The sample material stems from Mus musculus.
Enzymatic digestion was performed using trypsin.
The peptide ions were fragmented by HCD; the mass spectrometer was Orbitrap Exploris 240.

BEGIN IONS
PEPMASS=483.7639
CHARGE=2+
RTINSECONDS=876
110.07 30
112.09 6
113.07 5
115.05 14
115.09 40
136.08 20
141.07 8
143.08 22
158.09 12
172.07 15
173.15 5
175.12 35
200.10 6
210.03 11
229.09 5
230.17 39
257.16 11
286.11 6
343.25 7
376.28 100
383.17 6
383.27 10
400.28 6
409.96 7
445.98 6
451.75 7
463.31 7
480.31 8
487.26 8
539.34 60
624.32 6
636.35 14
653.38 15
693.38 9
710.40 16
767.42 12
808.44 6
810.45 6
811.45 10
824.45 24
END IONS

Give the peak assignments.
y1 +K[TMT6plex] 376.28; y2 +Y 539.34; y3 +N 653.38; y4 +G 710.40; y5 +G 767.42; y6 +G 824.45; b2 +AA 143.08; b3 +G 200.10; y3-NH3 636.35; y4-NH3 693.38; a2 115.09; internal-GG 115.05; internal-GN 172.07; internal-GGN 229.09; internal-GGGN 286.11; imm. Y 136.08; cleaved tag 230.17

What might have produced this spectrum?
AAGGGNYK[TMT6plex]
Assignment confidence: 99%

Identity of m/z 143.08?
The peak at m/z 143.08 belongs to b2, i.e. the first 2 residues (AA), charge 1+.

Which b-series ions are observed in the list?
b2 and b3.